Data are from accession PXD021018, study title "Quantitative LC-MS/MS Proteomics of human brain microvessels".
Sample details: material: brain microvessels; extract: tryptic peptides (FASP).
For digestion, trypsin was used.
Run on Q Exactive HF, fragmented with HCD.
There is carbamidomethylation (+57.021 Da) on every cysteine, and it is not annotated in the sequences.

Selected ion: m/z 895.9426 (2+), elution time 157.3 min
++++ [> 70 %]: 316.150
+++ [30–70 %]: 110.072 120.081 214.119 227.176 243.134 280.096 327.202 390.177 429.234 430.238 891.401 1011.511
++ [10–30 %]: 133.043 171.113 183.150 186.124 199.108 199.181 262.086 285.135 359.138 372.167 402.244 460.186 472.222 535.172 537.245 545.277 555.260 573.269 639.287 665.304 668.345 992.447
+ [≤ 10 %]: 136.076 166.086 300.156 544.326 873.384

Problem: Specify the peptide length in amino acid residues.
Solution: The peptide has 16 residues.

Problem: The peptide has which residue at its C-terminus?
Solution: F (phenylalanine).

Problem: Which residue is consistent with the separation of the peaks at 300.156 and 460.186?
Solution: The peaks are 160.030 apart, matching cysteine (C) with carbamidomethylation with residue mass 160.031.

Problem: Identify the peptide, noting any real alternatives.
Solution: TPTCLLLTPEGAFHSF
P(correct): 99%

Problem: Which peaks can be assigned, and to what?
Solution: 166.086 -> y_1, 390.177 -> y_3, 537.245 -> y_4, 665.304 -> y_6, 891.401 -> y_8, 992.447 -> y_9, 199.108 -> b_2, 300.156 -> b_3, 460.186 -> b_4, 573.269 -> b_5, 372.167 -> y_3-H2O, 873.384 -> y_8-H2O, 555.260 -> b_5-H2O, 668.345 -> b_6-H2O, 171.113 -> a_2, 545.277 -> a_5, 359.138 -> internal-PTC, 472.222 -> internal-PTCL, 639.287 -> internal-PEGAFH, 110.072 -> immonium H, 120.081 -> immonium F, 133.043 -> immonium C(cam)

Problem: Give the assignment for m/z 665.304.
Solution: The peak at m/z 665.304 is y_6: the last 6 residues (GAFHSF), charge 1+.

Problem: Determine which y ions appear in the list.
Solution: y1, y3, y4, y6, y8 and y9.